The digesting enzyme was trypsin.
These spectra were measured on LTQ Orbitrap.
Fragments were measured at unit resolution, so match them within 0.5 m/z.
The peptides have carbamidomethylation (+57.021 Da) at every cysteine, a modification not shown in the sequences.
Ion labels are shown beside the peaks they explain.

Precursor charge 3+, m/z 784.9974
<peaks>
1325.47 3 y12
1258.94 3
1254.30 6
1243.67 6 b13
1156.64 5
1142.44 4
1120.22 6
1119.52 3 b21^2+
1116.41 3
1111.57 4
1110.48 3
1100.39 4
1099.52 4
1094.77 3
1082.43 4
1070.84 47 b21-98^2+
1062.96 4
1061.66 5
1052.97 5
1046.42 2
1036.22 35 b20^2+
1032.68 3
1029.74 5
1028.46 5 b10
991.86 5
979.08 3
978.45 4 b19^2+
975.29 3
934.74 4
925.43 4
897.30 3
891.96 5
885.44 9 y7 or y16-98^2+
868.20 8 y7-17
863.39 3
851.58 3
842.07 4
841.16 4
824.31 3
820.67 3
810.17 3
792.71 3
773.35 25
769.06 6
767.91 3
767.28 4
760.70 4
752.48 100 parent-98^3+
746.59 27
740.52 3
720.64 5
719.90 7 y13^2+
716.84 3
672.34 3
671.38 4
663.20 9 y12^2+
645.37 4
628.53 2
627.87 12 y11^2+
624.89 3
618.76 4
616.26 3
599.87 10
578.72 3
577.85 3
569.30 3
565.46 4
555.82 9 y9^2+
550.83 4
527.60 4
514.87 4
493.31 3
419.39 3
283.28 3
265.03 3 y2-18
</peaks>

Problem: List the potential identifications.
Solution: QGSGGVWGWLAGSPQEKDDDS(ph)P
Estimated confidence: confident, 99%
Lower-ranked matches: none found

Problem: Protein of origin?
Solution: Acyl-CoA-binding domain-containing protein 4 (ACBP4, Q9MA55), residues 647 to 668; number of other genes with the same peptide: 3.

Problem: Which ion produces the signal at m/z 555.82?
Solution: The peak at m/z 555.82 is y9^2+: the last 9 residues (PQEKDDDSP), charge 2+.

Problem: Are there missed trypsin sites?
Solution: After K17; 1 in total.